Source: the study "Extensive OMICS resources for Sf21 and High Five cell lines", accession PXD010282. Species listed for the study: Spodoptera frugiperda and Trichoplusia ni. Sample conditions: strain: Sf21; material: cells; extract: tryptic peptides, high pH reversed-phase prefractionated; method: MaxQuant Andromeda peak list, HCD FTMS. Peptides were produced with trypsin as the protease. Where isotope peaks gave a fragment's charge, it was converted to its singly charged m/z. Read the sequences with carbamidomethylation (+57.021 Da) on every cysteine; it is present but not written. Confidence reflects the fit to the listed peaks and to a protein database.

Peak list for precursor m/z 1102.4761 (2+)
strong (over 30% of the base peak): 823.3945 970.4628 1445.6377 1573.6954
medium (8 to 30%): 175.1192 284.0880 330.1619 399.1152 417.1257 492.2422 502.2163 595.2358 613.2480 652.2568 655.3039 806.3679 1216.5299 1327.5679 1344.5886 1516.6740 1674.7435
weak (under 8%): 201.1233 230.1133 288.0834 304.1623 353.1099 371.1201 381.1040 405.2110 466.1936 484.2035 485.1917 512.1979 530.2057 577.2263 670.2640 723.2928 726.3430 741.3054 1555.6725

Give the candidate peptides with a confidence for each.
EGDDLTGATQDMFPAYSTER (prob. 0.99)

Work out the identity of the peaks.
175.1192 y1, 230.1133 internal TQ, 284.0880 b3-H2O, 288.0834 internal GDD, 304.1623 y2, 399.1152 b4-H2O, 405.2110 y3, 417.1257 b4, 492.2422 y4, 502.2163 a5, 512.1979 b5-H2O, 530.2057 b5, 613.2480 b6-H2O, 655.3039 y5, 670.2640 b7-H2O, 726.3430 y6, 741.3054 b8-H2O, 806.3679 y7-NH3, 823.3945 y7, 970.4628 y8, 1216.5299 y10, 1327.5679 y11-NH3, 1344.5886 y11, 1445.6377 y12, 1516.6740 y13, 1555.6725 y14-H2O, 1573.6954 y14, 1674.7435 y15